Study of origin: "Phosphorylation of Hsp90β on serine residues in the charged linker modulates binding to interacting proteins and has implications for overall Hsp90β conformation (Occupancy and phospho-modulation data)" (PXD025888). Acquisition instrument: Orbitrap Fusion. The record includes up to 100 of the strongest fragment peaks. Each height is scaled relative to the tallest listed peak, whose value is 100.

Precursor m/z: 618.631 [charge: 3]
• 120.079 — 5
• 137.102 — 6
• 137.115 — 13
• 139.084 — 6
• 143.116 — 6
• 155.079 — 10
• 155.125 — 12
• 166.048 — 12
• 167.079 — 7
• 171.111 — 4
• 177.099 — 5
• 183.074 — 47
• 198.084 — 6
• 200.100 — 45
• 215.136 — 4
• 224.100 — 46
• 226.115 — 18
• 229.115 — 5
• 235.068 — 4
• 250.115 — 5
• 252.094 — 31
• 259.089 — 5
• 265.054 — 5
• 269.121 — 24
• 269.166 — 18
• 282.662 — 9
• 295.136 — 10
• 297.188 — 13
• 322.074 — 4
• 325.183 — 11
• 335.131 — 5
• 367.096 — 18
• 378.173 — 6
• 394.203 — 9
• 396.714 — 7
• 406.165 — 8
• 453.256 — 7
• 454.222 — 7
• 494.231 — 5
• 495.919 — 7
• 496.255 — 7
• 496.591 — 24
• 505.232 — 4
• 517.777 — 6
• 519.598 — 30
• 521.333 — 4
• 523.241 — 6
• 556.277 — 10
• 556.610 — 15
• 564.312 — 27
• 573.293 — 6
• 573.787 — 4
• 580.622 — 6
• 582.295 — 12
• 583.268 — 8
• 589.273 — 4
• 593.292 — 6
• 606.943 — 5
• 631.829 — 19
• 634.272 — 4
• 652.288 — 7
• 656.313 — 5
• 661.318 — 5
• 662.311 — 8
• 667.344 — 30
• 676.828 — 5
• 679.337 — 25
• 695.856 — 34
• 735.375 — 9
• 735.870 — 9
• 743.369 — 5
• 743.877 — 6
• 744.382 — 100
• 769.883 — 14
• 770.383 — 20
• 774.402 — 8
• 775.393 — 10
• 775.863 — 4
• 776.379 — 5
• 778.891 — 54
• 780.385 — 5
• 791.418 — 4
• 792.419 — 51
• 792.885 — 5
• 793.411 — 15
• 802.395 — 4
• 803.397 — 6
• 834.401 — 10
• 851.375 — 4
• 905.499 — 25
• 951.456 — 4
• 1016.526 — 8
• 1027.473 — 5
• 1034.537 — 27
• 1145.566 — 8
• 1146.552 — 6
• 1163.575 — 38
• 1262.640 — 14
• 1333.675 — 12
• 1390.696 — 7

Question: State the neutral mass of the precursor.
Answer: From (m/z − 1.00728) × 3 we get 1852.871 Da.

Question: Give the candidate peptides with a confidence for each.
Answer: AQS[+79.9663]PGAVEEILDR[+10.0083]ENK[+8.0142]
Posterior probability: 0.99

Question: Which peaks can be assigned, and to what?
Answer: 744.382 = y13²⁺; 778.891 = y14-H3PO4²⁺; 792.419 = y6; 183.074 = b2-NH3; 200.100 = b2; 1163.575 = y9; 695.856 = y12²⁺; 667.344 = y11²⁺; 1034.537 = y8; 564.312 = y4; 679.337 = y5; 905.499 = y7; 496.591 = y13³⁺; 269.121 = b3-H3PO4; 631.829 = y10²⁺; 367.096 = b3; 269.166 = y2; 226.115 = int PGA; 793.411 = y6 13C; 1262.640 = y10; 137.115 = y1-H2O; 1333.675 = y11; 582.295 = y9²⁺; 155.125 = y1; 325.183 = int PGAV; 155.079 = int PG; 775.393 = y6-NH3; 282.662 = y4²⁺; 735.870 = y13-NH3²⁺; 735.375 = y13-H2O²⁺; 1016.526 = y8-H2O; 1145.566 = y9-H2O; 774.402 = y6-H2O; 583.268 = int PGAVEE; 662.311 = y5-NH3; 453.256 = y7²⁺; 454.222 = int PGAVE; 1390.696 = y12; 396.714 = y6²⁺; 573.293 = y9-H2O²⁺; 143.116 = int AV-CO; 517.777 = y8²⁺; 1146.552 = y9-NH3; 593.292 = b7-H3PO4; 661.318 = y5-H2O; 259.089 = int EE; 229.115 = int VE; 494.231 = b6-H3PO4; 265.054 = int S[+79.9663]P; 573.787 = y9-NH3²⁺; 171.111 = int AV; 851.375 = b9-H3PO4; 322.074 = int S[+79.9663]PG